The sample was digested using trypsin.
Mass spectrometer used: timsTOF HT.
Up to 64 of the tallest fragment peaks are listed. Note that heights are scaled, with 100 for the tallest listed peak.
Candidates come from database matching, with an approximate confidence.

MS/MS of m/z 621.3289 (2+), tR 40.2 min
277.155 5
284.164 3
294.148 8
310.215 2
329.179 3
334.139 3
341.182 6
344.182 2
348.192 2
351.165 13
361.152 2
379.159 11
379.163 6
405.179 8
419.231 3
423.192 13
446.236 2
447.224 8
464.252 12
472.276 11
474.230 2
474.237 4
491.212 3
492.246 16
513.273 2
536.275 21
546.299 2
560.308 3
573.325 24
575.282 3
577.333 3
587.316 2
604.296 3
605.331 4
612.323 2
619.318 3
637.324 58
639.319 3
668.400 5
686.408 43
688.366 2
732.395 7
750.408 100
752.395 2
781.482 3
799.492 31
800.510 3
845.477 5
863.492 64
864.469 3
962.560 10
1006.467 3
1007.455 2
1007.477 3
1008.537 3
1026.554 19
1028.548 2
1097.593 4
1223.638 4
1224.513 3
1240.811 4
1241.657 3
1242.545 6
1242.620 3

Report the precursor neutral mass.
1240.643 Da = 2 × (m/z − 1.00728).

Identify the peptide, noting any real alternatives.
SGAYLLTLEM(+15.99)K
Probability: 0.99

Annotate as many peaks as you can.
int. YL at 277.16 | y2 at 294.15 | int. TLE at 344.18 | int. AYL at 348.19 | a4 at 351.17 | b4-H2O at 361.15 | b4 at 379.16 | y3-H2O at 405.18 | y3 at 423.19 | a5 at 464.25 | y4-CH4SO at 472.28 | b5-H2O at 474.24 | b5 at 492.25 | y4 at 536.28 | y5-CH4SO at 573.33 | a6 at 577.33 | b6-H2O at 587.32 | b6 at 605.33 | precursor-H2O++ at 612.32 | y5-H2O at 619.32 | y5 at 637.32 | y6-CH4SO at 686.41 | b7-H2O at 688.37 | y6-H2O at 732.40 | y6 at 750.41 | y7-CH4SO at 799.49 | y7-H2O at 845.48 | y7 at 863.49 | y8-CH4SO at 962.56 | y8-H2O at 1008.54 | y8 at 1026.55 | y9 at 1097.59

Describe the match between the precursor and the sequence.
Error +4.8 ppm vs. calculated m/z 621.3259.

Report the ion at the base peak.
m/z 750.408 is due to y6, that is, the last 6 residues (LTLEMK), charge 1+.